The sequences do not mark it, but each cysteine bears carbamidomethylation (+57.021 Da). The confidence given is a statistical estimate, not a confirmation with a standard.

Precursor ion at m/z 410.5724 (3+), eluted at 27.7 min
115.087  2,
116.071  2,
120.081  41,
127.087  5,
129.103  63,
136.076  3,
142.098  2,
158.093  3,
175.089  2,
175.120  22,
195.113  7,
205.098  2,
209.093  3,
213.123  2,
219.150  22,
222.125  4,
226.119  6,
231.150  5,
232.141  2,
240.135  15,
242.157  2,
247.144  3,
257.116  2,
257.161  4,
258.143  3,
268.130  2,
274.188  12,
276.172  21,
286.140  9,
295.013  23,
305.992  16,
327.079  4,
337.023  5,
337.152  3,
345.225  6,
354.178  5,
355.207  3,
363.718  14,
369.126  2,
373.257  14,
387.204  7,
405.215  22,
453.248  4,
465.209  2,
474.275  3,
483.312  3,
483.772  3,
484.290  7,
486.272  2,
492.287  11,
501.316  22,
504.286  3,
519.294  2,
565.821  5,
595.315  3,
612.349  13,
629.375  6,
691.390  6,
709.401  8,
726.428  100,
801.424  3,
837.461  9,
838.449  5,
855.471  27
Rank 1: VFKEPQQVVR (prob. 99%)
Elemental formula: C56H92N16O15
Monoisotopic mass: 1228.6928 Da
Intensity explained: 66%
Cleavages seen: 9 of 9
Species: Homo sapiens
Residues the ladder does not order: none
Explained peaks: 120.08 is F immonium, 158.09 is y(1)-NH3, 175.12 is y(1), 219.15 is a(2), 226.12 is internal-PQ, 247.14 is b(2), 257.16 is y(2)-NH3, 274.19 is y(2), 276.17 is internal-FK, 354.18 is internal-PQQ, 355.21 is y(6)-NH3^2, 363.72 is y(6)^2, 373.26 is y(3), 387.20 is internal-FKE-H2O, 405.22 is internal-FKE, 453.25 is internal-PQQV, 483.77 is y(8)-NH3^2, 484.29 is y(4)-NH3, 486.27 is b(4)-H2O, 492.29 is y(8)^2, 501.32 is y(4), 504.29 is b(4), 519.29 is b(9)-H2O^2, 565.82 is y(9)^2, 612.35 is y(5)-NH3, 629.38 is y(5), 709.40 is y(6)-NH3, 726.43 is y(6), 837.46 is y(7)-H2O, 838.45 is y(7)-NH3, 855.47 is y(7)

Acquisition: Source species: Homo sapiens. Fragmentation was done with HCD.